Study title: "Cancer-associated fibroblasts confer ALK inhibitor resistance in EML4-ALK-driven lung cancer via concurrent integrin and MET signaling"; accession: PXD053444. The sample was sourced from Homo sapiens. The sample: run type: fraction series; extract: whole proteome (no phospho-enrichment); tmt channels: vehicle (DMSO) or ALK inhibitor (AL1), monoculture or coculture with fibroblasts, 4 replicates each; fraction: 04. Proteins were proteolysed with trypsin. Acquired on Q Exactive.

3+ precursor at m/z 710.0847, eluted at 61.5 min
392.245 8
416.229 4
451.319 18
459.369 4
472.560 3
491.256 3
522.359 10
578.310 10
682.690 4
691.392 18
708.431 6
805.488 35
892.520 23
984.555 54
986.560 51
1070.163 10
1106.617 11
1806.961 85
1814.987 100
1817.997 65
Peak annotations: b1 at 392.245, y1 at 451.319, y2 at 522.359, b3 at 578.310, b4 at 691.392, y3 at 708.431, y4 at 805.488, y5 at 892.520, b7-NH3 at 1106.617
Proposed sequence: [TMTpro]-SGEILYRISPWAK[TMTpro], 0.99
Modified residues: a TMTpro tag on the N-terminus and a TMTpro tag on K13 | Formula: C87[13C]14H160N20[15N]4O25 | Monoisotopic mass: 2127.2338 Da | Precursor mass error: -0.7 ppm | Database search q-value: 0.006 | Source protein: 1,4-alpha-glucan-branching enzyme (GBE1, Q04446) | Organism: Homo sapiens | Precursor neutral mass: 2127.232 Da | Residues the ladder does not order: G2-E3, L5-I8